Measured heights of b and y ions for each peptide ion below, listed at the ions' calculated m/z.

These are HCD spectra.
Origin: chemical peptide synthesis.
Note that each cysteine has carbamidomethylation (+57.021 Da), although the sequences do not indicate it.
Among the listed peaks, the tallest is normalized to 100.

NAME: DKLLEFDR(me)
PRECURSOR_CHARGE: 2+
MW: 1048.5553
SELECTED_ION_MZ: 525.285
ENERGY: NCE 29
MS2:
(189.13;18) [y1]
(244.13;35) [b2]
(304.16;3) [y2]
(357.21;36) [b3]
(451.23;22) [y3]
(467.77;20) [y7++]
(470.30;10) [b4]
(580.27;56) [y4]
(599.34;4) [b5]
(693.36;100) [y5]
(806.44;98) [y6]
(861.44;2) [b7]

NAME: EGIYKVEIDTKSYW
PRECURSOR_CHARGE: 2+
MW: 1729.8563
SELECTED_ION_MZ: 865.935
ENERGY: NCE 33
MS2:
(187.07;63) [b2]
(205.10;83) [y1]
(300.16;100) [b3]
(368.16;48) [y2]
(455.19;9) [y3]
(463.22;15) [b4]
(583.29;25) [y4]
(591.31;16) [b5]
(634.83;8) [y10++]
(682.36;25) [b12++]
(684.34;34) [y5]
(690.38;66) [b6]
(716.36;7) [y11++]
(763.89;17) [b13++]
(799.36;18) [y6]
(801.41;16) [y13++]
(819.42;40) [b7]
(912.45;10) [y7]
(932.51;16) [b8]
(1041.49;27) [y8]
(1047.54;21) [b9]
(1140.56;22) [y9]
(1148.58;18) [b10]
(1268.65;14) [y10]

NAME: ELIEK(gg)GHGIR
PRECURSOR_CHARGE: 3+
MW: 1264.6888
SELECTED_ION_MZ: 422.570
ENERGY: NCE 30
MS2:
(175.12;32) [y1]
(241.65;13) [y4++]
(243.13;32) [b2]
(270.16;13) [y5++]
(288.20;6) [y2]
(345.22;56) [y3]
(391.23;56) [y6++]
(455.75;67) [y7++]
(482.28;34) [y4]
(512.29;72) [y8++]
(539.30;100) [y5]
(568.83;4) [y9++]
(781.44;27) [y6]
(910.49;22) [y7]

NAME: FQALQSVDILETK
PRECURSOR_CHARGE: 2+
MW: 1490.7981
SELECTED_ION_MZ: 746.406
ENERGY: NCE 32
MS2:
(147.11;7) [y1]
(248.16;19) [y2]
(276.13;100) [b2]
(347.17;77) [b3]
(377.20;11) [y3]
(460.26;9) [b4]
(490.29;23) [y4]
(588.31;3) [b5]
(603.37;20) [y5]
(675.35;1) [b6]
(718.40;22) [y6]
(817.47;14) [y7]
(889.44;2) [b8]
(904.50;49) [y8]
(1032.56;20) [y9]
(1145.64;26) [y10]
(1216.68;54) [y11]